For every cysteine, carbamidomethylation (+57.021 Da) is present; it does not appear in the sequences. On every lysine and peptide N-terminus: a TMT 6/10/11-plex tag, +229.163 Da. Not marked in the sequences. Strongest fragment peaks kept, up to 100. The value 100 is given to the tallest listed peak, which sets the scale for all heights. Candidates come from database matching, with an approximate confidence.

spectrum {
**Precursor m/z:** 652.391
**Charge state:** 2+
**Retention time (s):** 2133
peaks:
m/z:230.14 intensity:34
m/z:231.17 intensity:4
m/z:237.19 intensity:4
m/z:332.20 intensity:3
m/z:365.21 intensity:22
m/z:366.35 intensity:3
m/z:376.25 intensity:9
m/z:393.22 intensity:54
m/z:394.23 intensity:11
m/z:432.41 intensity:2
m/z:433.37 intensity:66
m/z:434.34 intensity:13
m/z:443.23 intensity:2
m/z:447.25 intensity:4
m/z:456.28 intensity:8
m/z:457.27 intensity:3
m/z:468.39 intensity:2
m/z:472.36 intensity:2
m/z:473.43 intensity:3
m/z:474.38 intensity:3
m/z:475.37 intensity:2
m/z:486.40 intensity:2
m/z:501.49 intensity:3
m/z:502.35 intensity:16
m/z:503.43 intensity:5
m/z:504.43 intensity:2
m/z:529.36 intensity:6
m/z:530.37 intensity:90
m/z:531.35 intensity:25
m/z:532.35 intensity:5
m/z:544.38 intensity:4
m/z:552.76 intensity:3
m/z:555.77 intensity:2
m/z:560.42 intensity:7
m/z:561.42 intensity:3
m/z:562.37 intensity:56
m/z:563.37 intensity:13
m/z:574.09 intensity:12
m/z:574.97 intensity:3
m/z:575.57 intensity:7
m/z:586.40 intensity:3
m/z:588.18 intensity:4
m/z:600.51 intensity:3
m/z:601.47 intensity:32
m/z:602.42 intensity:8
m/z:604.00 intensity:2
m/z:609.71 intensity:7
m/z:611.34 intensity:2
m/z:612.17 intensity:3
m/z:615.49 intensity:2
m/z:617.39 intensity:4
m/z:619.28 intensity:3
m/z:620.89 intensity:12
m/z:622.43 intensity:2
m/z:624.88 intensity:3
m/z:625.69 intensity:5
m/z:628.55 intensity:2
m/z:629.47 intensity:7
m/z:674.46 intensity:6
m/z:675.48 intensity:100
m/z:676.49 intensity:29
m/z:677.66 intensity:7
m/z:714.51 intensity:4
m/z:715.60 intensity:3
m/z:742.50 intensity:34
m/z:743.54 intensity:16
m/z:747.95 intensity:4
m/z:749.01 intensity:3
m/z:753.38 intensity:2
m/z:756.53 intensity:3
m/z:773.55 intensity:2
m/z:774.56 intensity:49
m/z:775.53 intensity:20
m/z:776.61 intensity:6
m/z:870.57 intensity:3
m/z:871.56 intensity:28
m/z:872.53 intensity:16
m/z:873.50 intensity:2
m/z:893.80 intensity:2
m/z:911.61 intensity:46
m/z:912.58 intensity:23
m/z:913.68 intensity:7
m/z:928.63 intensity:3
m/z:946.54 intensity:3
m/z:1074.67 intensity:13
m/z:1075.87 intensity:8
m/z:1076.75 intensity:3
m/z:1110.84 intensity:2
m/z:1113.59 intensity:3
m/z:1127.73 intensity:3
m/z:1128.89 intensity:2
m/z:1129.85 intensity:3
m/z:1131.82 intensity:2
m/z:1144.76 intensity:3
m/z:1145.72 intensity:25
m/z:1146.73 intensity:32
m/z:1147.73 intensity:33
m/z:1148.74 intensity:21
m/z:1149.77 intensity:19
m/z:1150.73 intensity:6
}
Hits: {"YHVIEGK": "confident, 99%"}
Modified residues: only the fixed ones
Monoisotopic mass: 1302.7702 Da
Intensity explained: 65%
Backbone bonds with an ion: 6 of 6
Fragment matches: 365.21 (a1); 376.25 (y1); 393.22 (b1); 394.23 (b1 isotope); 433.37 (y2); 434.34 (y2 isotope); 502.35 (a2); 530.37 (b2); 531.35 (b2 isotope); 544.38 (y3-H2O); 562.37 (y3); 563.37 (y3 isotope); 601.47 (a3); 611.34 (b3-H2O); 629.47 (b3); 675.48 (y4); 676.49 (y4 isotope); 714.51 (a4); 742.50 (b4); 743.54 (b4 isotope); 756.53 (y5-H2O); 774.56 (y5); 775.53 (y5 isotope); 871.56 (b5); 872.53 (b5 isotope); 911.61 (y6); 912.58 (y6 isotope); 928.63 (b6)

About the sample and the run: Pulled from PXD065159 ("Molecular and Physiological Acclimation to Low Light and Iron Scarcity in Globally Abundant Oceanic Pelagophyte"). The sample under study is from Pelagomonas calceolata. Conditions of this sample: strain: CCMP1756; material: cells; medium: Aquil synthetic seawater; mixed conditions: iron replete, deplete and resupply at high and low light, day and night, plus pooled reference; fraction: 9. Proteins were cut into peptides with trypsin. Instrument: LTQ Orbitrap Velos; fragmentation: CID. Fragment tolerance: 0.5 m/z.